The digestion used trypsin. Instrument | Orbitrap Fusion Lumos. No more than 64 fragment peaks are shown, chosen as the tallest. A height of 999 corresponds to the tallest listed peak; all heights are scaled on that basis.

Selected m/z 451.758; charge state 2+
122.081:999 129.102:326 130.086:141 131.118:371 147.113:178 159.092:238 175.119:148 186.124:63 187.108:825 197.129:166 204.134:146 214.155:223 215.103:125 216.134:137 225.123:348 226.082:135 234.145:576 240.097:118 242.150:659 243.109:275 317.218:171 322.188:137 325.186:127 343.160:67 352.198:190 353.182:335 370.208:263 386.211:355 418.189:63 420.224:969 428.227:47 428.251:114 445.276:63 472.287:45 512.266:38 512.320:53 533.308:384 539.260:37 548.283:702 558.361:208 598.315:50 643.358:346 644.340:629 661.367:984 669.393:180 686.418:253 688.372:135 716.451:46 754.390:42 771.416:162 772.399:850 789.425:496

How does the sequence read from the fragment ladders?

For precursor m/z 451.758 and charge 2+: neutral mass 901.501 Da.

y ladder as read from the C-terminus, with water plus a proton (19.018) as the base:
y1 147.113: +128.095 = K
y2 234.145: +87.032 = S
y3 420.224: +186.079 = W
y4 533.308: +113.084 = L/I
y5 661.367: +128.059 = Q
y6 789.425: +128.058 = Q
Gap from the last y ion to MH+: 113.08 = L/I

b series read N-terminus first; origin at a proton (1.007):
b2 242.150: +241.143 = maybe L/I + Q; order not shown
b3 370.208: +128.058 = Q

matched_peptide = IQQIWSK; calculated_mass = 901.502 Da. The ladders do not distinguish L from I.

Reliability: 0.99
Assigned peaks: 661.367 = y(5); 420.224 = y(3); 772.399 = y(6)-NH3; 242.150 = b(2); 644.340 = y(5)-NH3; 234.145 = y(2); 789.425 = y(6); 533.308 = y(4); 386.211 = y(6)-H2O^2; 225.123 = b(2)-NH3; 643.358 = y(5)-H2O; 353.182 = b(3)-NH3; 129.102 = y(1)-H2O; 370.208 = b(3); 159.092 = W immonium; 214.155 = a(2); 352.198 = b(3)-H2O; 147.113 = y(1); 771.416 = y(6)-H2O; 130.086 = y(1)-NH3; 216.134 = y(2)-H2O; 428.227 = internal-QIW
Likely interfering peptide: DVQIQIGK/2 at m/z 450.76, with 204.134 = y(2); 215.103 = b(2); 317.218 = y(3); 343.160 = b(3); 445.276 = y(4); 558.361 = y(5); 686.418 = y(6)